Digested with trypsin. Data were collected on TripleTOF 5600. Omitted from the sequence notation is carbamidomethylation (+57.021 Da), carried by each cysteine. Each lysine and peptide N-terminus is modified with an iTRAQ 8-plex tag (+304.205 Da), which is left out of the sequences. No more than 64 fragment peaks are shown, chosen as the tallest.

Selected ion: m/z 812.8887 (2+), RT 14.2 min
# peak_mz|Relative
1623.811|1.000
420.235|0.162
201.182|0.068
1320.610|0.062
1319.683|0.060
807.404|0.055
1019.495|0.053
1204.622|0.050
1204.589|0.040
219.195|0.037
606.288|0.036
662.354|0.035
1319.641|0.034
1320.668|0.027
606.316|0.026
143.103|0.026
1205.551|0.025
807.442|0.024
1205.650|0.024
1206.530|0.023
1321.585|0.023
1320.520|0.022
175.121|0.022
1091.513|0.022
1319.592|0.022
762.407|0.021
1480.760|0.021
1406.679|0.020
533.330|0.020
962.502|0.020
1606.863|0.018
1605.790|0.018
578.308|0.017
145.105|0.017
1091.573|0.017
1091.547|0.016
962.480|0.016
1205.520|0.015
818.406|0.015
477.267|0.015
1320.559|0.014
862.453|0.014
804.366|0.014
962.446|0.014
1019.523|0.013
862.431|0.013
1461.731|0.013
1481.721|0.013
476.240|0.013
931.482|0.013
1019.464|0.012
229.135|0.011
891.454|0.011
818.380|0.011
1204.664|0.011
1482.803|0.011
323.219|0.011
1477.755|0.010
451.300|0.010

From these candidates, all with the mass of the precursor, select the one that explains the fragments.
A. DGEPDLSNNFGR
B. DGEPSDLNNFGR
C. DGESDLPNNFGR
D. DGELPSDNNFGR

A, peptide DGEPDLSNNFGR. Matches among the b and y ions: 9 for A, 6 for B, 6 for C and 6 for D.

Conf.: 99%
Peak annotations: 420.235 (b1), 807.404 (y7), 1019.495 (y9), 606.316 (b3), 1205.551 (y11), 175.121 (y1), 578.308 (a3), 477.267 (b2), 931.482 (b6), 818.380 (b5)